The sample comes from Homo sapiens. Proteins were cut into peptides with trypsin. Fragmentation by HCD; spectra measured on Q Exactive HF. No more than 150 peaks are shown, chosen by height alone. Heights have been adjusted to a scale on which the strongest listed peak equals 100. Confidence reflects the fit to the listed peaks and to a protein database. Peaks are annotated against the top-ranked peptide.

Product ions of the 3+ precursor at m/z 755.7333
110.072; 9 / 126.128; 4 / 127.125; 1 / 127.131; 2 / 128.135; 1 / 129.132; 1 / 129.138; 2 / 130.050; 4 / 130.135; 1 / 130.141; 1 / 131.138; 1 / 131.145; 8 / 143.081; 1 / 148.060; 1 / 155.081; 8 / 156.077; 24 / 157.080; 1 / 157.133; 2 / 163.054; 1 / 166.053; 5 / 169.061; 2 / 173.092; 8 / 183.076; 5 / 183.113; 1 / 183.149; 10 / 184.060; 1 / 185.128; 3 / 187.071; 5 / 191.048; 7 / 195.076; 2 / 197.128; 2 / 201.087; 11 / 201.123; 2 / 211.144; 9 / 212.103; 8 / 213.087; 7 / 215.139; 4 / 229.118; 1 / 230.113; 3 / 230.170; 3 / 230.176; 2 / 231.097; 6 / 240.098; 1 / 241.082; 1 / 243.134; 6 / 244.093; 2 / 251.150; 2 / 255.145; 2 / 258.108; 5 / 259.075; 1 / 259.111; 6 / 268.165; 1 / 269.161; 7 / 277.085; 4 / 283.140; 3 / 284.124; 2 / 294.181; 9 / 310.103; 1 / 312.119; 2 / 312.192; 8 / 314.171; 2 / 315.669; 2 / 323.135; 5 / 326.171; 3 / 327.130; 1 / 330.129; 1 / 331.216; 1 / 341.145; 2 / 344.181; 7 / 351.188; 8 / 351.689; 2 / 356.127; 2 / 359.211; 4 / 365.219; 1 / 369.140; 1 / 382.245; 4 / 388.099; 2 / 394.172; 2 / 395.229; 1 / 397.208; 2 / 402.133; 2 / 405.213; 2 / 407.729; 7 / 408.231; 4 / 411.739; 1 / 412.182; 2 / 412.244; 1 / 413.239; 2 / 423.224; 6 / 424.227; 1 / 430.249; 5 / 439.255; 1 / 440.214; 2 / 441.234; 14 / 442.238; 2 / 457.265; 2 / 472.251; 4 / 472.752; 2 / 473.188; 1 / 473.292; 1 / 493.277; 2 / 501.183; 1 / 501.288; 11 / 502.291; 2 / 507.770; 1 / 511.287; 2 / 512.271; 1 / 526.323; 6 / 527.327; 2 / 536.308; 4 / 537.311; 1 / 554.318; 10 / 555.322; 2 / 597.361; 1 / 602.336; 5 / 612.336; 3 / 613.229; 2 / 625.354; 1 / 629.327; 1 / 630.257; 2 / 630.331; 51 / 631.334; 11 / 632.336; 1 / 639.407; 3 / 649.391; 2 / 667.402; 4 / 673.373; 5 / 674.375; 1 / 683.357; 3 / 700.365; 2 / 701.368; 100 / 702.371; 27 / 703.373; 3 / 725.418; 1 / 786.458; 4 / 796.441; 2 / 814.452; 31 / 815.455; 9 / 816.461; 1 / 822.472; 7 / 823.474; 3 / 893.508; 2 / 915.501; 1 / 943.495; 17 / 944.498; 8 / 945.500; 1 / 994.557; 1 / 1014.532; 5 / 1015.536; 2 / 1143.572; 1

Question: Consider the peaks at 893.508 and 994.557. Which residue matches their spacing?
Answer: The observed gap, 101.049, agrees with the residue mass of threonine (T), 101.048.

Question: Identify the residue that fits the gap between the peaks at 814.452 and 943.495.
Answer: The spacing comes out at 129.043. That corresponds to glutamate (E), residue mass 129.043.

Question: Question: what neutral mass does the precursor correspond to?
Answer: 2264.178 Da, i.e. (m/z − 1.00728) × 3.

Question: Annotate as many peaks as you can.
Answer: 156.077 (y1) | 269.161 (y2) | 382.245 (y3) | 511.287 (y4) | 612.336 (y5) | 725.418 (y6) | 822.472 (y7) | 411.739 (y7++) | 893.508 (y8) | 994.557 (y9) | 359.211 (b1) | 430.249 (b2) | 501.288 (b3) | 630.331 (b4) | 701.368 (b5) | 814.452 (b6) | 943.495 (b7) | 1014.532 (b8) | 1143.572 (b9) | 251.150 (y2-H2O) | 493.277 (y4-H2O) | 683.357 (b5-H2O) | 796.441 (b6-H2O) | 331.216 (a1) | 473.292 (a3) | 602.336 (a4) | 673.373 (a5) | 786.458 (a6) | 915.501 (a7) | 143.081 (internal AA) | 155.081 (internal AT-H2O) | 157.133 (internal AI-CO) | 169.061 (internal EG-H2O) | 173.092 (internal AT) | 183.076 (internal AE-H2O) | 183.149 (internal PL-CO) | 185.128 (internal AI) | 187.071 (internal EG) | 197.128 (internal LT-H2O) | 201.087 (internal AE) | 211.144 (internal PL) | 212.103 (internal GAT-H2O) | 213.087 (internal TE-H2O) | 215.139 (internal LT) | 230.113 (internal GAT) | 231.097 (internal TE) | 240.098 (internal AEG-H2O) | 243.134 (internal IE) | 258.108 (internal AEG) | 294.181 (internal PLT-H2O) | 312.119 (internal EAE-H2O) | 312.192 (internal PLT) | 314.171 (internal EAI) | 326.171 (internal LTE-H2O) | 330.129 (internal EAE) | 344.181 (internal LTE) | 441.234 (internal PLTE) | 457.265 (internal LTEL) | 554.318 (internal PLTEL) | 667.402 (internal PLTELL) | 110.072 (H immonium) | 230.170 (cleaved tag) | 126.128 (reporter ion) | 127.125 (reporter ion) | 127.131 (reporter ion) | 128.135 (reporter ion) | 129.132 (reporter ion) | 129.138 (reporter ion) | 130.135 (reporter ion) | 130.141 (reporter ion) | 131.138 (reporter ion) | 131.145 (reporter ion) | 157.080 (y1 iso1) | 412.244 (y7++ iso1) | 442.238 (internal PLTE iso1) | 502.291 (b3 iso1) | 555.322 (internal PLTEL iso1) | 631.334 (b4 iso1) | 632.336 (b4 iso2) | 674.375 (a5 iso1) | 702.371 (b5 iso1) | 703.373 (b5 iso2) | 815.455 (b6 iso1) | 816.461 (b6 iso2) | 823.474 (y7 iso1) | 944.498 (b7 iso1) | 945.500 (b7 iso2) | 1015.536 (b8 iso1)

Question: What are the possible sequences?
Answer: {"(+229.16)-EAAEAIEAEGATAPLTELLH": "secure"}

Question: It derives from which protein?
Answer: Catenin beta-1 (CTNNB1, P35222), residues 626 to 645.

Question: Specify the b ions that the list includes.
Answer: b1, b2, b3, b4, b5, b6, b7, b8 and b9.